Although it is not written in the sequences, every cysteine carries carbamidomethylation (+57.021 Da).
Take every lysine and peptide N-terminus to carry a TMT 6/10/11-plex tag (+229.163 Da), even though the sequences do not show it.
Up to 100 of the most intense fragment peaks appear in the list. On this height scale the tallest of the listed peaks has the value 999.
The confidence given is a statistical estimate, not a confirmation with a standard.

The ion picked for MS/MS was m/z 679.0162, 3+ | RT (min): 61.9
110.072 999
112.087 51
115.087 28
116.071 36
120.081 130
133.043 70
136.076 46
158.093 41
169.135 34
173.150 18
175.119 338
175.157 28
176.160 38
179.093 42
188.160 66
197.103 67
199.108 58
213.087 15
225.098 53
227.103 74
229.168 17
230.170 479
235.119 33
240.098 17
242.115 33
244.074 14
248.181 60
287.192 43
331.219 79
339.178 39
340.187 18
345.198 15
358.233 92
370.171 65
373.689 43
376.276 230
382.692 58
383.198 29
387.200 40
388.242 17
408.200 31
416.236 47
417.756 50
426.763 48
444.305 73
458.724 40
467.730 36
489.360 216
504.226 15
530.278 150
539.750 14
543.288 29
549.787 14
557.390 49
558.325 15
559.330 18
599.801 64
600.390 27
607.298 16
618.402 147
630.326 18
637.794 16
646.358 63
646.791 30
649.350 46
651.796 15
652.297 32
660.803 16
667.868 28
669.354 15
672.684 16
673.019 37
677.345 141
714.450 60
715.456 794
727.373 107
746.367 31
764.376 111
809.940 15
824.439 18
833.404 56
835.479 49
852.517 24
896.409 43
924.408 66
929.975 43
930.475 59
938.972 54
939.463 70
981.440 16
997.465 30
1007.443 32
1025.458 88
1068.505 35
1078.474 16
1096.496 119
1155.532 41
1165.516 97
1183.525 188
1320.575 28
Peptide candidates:
  GENFSCTASHPELK [99%]
Chemical formula: C82[13C]8H141N21[15N]2O28S
Error: +1.1 ppm
Annotation:
  110.07 immonium H
  120.08 immonium F
  133.04 immonium C(cam)
  197.10 internal SH-CO
  199.11 internal PE-CO
  225.10 internal SH
  227.10 internal PE
  230.17 intact tag
  235.12 internal HP
  287.19 b1+
  340.19 internal PEL
  358.23 y4++
  376.28 y1+
  388.24 a2+
  416.24 b2+
  417.76 y5-H2O++
  426.76 y5++
  489.36 y2+
  530.28 b3+
  600.39 y3-H2O+
  618.40 y3+
  649.35 a4+
  651.80 b10-H2O++
  673.02 p-H2O+++
  677.35 b4+
  715.46 y4+
  746.37 b5-H2O+
  764.38 b5+
  852.52 y5+
  896.41 a6+
  924.41 b6+
  997.47 a7+
  1007.44 b7-H2O+
  1025.46 b7+
  1068.51 a8+
  1078.47 b8-H2O+
  1096.50 b8+
  1155.53 a9+
  1165.52 b9-H2O+
  1183.53 b9+
  1320.58 b10+

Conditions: The sample originates from Felis catus. The sample: material: serum. Peptides were generated by digestion with trypsin. Mass spectrometer used: Q Exactive.